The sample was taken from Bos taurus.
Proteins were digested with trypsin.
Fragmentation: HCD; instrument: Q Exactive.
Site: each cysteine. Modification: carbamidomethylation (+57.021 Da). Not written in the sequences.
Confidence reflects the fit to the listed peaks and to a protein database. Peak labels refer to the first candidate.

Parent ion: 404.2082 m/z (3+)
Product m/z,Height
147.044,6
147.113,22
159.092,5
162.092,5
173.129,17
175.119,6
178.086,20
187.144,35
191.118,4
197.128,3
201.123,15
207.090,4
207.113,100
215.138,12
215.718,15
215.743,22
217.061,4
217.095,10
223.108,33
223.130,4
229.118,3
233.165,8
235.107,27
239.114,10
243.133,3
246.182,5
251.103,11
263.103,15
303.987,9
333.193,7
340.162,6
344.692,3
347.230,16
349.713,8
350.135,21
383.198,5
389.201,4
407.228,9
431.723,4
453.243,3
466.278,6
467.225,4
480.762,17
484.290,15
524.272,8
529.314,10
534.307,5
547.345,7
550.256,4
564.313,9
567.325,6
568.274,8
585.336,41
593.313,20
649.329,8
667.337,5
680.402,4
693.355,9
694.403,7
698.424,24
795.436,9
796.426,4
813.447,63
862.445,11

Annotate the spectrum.
y1+ (147.113) | a2+ (223.108) | y2+ (246.182) | b2+ (251.103) | int(THT) (340.162) | y3+ (347.230) | y6++ (349.713) | int(SFD) (350.135) | y7++ (407.228) | int(ITHT) (453.243) | y4-H2O+ (466.278) | int(DITH) (467.225) | y8++ (480.762) | y4+ (484.290) | y5-H2O+ (567.325) | y5+ (585.336) | y6+ (698.424) | y7-H2O+ (795.436) | y7-NH3+ (796.426) | y7+ (813.447)

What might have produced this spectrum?
YSFDITHTVK
Estimated confidence: 99%
Not ruled out: none